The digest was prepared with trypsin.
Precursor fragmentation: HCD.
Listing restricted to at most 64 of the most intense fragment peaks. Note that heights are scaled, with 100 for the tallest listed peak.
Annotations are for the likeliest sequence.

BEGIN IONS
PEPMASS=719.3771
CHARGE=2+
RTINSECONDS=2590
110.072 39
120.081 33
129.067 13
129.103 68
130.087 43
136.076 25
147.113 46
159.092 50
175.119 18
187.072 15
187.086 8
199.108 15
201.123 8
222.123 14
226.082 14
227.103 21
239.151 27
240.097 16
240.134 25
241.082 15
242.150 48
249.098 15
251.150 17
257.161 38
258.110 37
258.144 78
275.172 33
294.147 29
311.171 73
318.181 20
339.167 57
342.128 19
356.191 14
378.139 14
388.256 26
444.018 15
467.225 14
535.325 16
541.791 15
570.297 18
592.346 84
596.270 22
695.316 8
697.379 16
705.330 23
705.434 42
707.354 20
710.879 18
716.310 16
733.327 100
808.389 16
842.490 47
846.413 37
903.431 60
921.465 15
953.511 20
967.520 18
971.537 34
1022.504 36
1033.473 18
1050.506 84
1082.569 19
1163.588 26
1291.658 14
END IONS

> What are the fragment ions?
y1 = 147.113; y2 = 275.172; y3 = 388.256; y4 = 535.325; y5 = 592.346; y6 = 705.434; y7 = 842.490; y8 = 971.537; b2 = 226.082; b3 = 339.167; b4 = 467.225; b5 = 596.270; b6 = 733.327; b7 = 846.413; b8 = 903.431; b9 = 1050.506; b10 = 1163.588; b11 = 1291.658; y1-H2O = 129.103; y1-NH3 = 130.087; y2-H2O = 257.161; y2-NH3 = 258.144; y8-H2O = 953.511; y9-NH3 = 1082.569; y9-NH3^2+ = 541.791; b9-NH3 = 1033.473; a3 = 311.171; a6 = 705.330; a9 = 1022.504; int(QE-H2O) = 240.097; int(IQ) = 242.150; int(HL) = 251.150; int(QE) = 258.110; int(LGF) = 318.181; int(NIQ) = 356.191; H immonium = 110.072; F immonium = 120.081

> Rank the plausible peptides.
#1 (pyro)-QNIQEHLGFLQK	0.99

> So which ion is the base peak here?
m/z 733.327 represents b6, namely the first 6 residues (QNIQEH), charge 1+.

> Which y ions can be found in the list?
y1, y2, y3, y4, y5, y6, y7 and y8.